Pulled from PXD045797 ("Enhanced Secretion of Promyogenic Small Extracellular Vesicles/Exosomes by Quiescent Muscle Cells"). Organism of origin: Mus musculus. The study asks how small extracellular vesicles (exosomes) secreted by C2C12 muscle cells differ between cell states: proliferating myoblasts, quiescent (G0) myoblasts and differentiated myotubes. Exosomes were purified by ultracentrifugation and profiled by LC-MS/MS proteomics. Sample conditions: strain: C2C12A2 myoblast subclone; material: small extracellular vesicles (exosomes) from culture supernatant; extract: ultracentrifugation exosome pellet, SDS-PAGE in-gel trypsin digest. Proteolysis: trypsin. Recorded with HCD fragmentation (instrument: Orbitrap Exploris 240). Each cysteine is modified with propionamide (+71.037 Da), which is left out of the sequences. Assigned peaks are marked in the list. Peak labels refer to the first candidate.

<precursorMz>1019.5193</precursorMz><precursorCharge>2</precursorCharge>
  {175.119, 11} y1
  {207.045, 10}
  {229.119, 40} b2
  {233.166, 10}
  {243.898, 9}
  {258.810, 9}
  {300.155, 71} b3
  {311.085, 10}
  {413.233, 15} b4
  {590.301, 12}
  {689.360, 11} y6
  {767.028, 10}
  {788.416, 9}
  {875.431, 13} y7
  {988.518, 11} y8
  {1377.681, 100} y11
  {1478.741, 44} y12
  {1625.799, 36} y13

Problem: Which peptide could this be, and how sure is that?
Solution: DLALFTPYEIWVEATNR
Chance of being right: 0.99

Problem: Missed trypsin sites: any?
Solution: Zero missed sites.

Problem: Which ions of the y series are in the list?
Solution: y1, y6, y7, y8, y11, y12 and y13.

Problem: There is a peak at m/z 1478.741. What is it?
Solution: m/z 1478.741 is y12: the last 12 residues (TPYEIWVEATNR), charge 1+.